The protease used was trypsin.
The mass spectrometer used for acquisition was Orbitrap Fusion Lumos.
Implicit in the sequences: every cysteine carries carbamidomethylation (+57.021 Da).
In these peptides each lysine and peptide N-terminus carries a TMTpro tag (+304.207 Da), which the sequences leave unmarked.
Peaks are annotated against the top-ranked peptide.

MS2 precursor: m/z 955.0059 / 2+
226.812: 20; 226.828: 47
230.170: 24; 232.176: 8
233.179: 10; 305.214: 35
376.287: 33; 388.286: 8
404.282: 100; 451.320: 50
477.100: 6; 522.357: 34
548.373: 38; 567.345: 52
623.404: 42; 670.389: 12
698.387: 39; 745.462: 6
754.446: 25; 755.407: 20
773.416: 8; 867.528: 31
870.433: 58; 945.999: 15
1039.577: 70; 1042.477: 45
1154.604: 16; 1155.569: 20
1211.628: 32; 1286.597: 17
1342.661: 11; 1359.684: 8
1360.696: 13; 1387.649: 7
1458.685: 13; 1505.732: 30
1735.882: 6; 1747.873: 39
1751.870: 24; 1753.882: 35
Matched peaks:
| m/z | ion |
|---|---|
| 305.214 | cleaved tag |
| 376.287 | a1 |
| 404.282 | b1 |
| 451.320 | y1 |
| 522.357 | y2 |
| 567.345 | b2 |
| 623.404 | y3 |
| 670.389 | a3 |
| 698.387 | b3 |
| 754.446 | y4 |
| 755.407 | b4 |
| 867.528 | y5 |
| 870.433 | b5 |
| 945.999 | parent-H2O²⁺ |
| 1039.577 | y7 |
| 1042.477 | b7 |
| 1154.604 | y8 |
| 1155.569 | b8 |
| 1211.628 | y9 |
| 1286.597 | b9 |
| 1342.661 | y10 |
| 1387.649 | b10 |
| 1458.685 | b11 |
| 1505.732 | y11 |
Leading candidate: VYMGN(+0.98)GDIMTAK
Confidence: near certain
Close rivals: none found
Formula: C71[13C]14H139N15[15N]4O25S2
Precursor error: -0.5 ppm
Cleavages seen: 10 of 11
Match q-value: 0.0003
Source protein: Uncharacterized protein (Bd2212, Q6ML11)
Residues whose order the peaks leave open: G6-D7